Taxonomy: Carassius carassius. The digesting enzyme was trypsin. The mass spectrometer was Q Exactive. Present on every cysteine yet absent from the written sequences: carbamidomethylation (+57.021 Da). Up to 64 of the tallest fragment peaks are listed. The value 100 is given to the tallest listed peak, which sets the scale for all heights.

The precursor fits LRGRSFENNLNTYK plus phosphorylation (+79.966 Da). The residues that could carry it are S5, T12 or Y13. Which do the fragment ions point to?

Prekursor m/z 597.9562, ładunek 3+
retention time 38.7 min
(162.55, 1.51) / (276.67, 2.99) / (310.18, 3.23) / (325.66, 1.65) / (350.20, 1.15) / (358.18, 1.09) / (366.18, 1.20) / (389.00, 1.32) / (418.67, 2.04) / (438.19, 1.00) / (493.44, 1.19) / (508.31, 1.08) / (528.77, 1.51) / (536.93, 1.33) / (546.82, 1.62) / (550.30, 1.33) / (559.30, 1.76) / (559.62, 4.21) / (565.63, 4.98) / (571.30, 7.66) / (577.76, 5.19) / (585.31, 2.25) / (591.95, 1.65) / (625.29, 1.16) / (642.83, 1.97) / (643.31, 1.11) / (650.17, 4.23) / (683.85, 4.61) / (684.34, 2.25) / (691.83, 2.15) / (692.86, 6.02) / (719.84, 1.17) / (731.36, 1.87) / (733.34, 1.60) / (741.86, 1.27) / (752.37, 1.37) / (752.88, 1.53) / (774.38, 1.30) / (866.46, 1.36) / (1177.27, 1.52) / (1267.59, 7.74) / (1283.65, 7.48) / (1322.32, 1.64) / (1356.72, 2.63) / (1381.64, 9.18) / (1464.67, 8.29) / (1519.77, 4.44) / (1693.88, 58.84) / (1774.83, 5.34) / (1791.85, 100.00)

Modified at S5: LRGRS[Phospho]FENNLNTYK. Fits S5, not T12: b9^2 at 577.76, b10 at 1267.59 and b11 at 1381.64. b9^2 at 577.76, b10 at 1267.59 and b11 at 1381.64 can be explained by S5 but not by Y13.

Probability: 99%
Peak labels: 276.67 b5-H3PO4^2, 310.18 y2, 325.66 b5^2, 350.20 b6-H3PO4^2, 528.77 b9-H3PO4^2, 577.76 b9^2, 585.31 b10-H3PO4^2, 591.95 p-H2O^3, 625.29 b10-H2O^2, 684.34 y11-H3PO4^2, 692.86 b12-H3PO4^2, 774.38 b13-H3PO4^2, 1267.59 b10, 1283.65 b11-H3PO4, 1381.64 b11, 1464.67 b12-H2O, 1791.85 p